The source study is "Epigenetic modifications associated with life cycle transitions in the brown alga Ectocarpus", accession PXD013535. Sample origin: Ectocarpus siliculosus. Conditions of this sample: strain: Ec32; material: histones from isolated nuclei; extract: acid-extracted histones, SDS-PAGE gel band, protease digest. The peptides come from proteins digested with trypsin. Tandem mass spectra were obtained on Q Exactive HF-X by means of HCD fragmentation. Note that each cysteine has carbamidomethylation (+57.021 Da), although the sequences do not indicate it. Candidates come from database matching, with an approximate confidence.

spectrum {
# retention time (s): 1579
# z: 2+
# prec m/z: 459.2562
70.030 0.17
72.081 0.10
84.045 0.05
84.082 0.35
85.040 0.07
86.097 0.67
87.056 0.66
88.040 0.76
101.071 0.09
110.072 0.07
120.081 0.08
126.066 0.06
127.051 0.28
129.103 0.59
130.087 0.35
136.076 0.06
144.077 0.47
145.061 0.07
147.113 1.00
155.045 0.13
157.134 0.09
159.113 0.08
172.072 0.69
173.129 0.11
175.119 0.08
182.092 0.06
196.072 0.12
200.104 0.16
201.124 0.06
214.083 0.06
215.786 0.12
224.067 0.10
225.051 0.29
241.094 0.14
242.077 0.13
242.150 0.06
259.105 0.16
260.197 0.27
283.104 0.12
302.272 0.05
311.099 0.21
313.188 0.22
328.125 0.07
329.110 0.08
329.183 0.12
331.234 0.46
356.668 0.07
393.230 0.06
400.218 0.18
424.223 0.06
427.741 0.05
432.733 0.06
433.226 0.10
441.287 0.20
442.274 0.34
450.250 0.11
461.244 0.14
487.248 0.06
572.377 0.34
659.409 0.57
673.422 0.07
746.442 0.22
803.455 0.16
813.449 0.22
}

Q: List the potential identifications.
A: NGSSIQAIK
Conf.: 0.99

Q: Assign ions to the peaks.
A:
mz,ion
147.113,y1
172.072,b2
86.097,L/I immonium
87.056,a1
129.103,y1-H2O
659.409,y6
144.077,a2
331.234,y3
130.087,y1-NH3
84.082,K-NH3 immonium
572.377,y5
127.051,internal-GS-H2O
260.197,y2
313.188,internal-IQA
746.442,y7
400.218,internal-SIQA
259.105,b3
200.104,internal-QA
241.094,b3-H2O
155.045,b2-NH3
242.077,b3-NH3
329.183,internal-SIQ
173.129,internal-SI-CO
450.250,p-H2O^2+
101.071,Q immonium
329.110,b4-NH3
145.061,internal-GS
328.125,b4-H2O
201.124,internal-SI
242.150,internal-IQ
393.230,y8-H2O^2+
84.045,Q-NH3 immonium